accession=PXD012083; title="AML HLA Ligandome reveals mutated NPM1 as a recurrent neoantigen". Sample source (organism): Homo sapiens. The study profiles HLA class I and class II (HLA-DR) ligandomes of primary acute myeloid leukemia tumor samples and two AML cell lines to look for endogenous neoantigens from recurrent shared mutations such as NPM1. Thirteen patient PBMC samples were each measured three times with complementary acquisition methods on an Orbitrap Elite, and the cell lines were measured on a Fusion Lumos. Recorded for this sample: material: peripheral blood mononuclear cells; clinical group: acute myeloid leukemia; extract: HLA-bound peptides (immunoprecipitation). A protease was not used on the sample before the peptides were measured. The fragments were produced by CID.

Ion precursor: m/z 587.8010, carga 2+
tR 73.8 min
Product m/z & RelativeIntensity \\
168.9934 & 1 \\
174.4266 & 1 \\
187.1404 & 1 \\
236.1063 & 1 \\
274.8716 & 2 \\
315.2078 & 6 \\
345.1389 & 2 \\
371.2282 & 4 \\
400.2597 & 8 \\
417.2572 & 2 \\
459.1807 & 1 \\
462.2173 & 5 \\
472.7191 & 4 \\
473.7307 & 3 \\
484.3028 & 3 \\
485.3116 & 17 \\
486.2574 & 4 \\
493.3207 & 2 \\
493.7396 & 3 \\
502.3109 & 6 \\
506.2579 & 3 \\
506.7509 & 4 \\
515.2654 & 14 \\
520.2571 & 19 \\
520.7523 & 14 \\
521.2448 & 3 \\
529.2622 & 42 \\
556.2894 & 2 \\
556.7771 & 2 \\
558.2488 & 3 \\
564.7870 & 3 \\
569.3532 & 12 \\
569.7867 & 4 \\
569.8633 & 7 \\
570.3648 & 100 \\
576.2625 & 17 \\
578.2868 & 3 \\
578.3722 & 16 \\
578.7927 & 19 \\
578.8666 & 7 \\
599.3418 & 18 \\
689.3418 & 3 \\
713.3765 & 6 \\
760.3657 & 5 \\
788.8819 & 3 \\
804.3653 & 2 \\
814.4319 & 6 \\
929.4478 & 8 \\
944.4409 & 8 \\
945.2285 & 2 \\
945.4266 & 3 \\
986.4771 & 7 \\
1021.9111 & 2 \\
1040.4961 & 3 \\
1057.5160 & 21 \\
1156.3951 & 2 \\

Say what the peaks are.
  345.1389 int(TDGA)
  371.2282 b3
  462.2173 y5
  486.2574 b4
  493.7396 b9(2+)
  520.2571 b10-H2O(2+)
  520.7523 b10-NH3(2+)
  529.2622 b10(2+)
  558.2488 y6-H2O
  576.2625 y6
  578.7927 precursor-H2O(2+)
  599.3418 b5
  689.3418 y7
  713.3765 b6
  804.3653 y8
  814.4319 b7
  929.4478 b8
  986.4771 b9
  1040.4961 b10-NH3
  1057.5160 b10

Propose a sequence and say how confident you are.
KELDINTDGAV
Confidence in the match: secure, 99%

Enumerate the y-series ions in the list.
y5, y6, y7 and y8.

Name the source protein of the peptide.
Protein S100-A8 (S100A8, P05109), residues 56 to 66.